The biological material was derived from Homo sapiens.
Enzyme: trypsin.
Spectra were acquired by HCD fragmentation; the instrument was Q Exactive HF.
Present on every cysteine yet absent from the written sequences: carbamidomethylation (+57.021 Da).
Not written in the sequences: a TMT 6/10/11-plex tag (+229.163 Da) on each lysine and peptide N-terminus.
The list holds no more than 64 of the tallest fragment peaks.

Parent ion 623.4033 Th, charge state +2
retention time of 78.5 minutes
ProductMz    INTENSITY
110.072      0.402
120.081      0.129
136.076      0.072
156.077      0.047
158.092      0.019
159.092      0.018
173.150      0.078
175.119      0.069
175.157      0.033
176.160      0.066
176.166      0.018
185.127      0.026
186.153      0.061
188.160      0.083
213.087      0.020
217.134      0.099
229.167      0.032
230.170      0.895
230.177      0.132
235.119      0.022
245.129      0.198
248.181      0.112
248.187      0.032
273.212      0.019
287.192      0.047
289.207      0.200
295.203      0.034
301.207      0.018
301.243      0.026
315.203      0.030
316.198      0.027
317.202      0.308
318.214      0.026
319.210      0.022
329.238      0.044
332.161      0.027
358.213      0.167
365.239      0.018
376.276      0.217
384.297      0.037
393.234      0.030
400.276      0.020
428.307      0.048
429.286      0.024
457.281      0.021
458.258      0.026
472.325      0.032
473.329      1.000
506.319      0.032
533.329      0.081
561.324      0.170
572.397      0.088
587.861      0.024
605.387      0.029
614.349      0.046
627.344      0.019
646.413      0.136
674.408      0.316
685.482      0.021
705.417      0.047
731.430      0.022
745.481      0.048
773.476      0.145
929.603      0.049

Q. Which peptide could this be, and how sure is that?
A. SPFLVPK - high

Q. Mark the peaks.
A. y1 376.276 | y2 473.329 | y3 572.397 | y4 685.482 | y6 929.603 | b1 317.202 | b3 561.324 | b4 674.408 | b5 773.476 | a1 289.207 | a3 533.329 | a4 646.413 | a5 745.481 | int PF-CO 217.134 | int PF 245.129 | int PFL 358.213 | int PFLV 457.281 | imm(F) 120.081 | tag ion 230.170

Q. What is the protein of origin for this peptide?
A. Nucleoside diphosphate phosphatase ENTPD5 (ENTPD5, O75356), residues 155 to 161.

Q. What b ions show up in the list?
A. b1, b3, b4 and b5.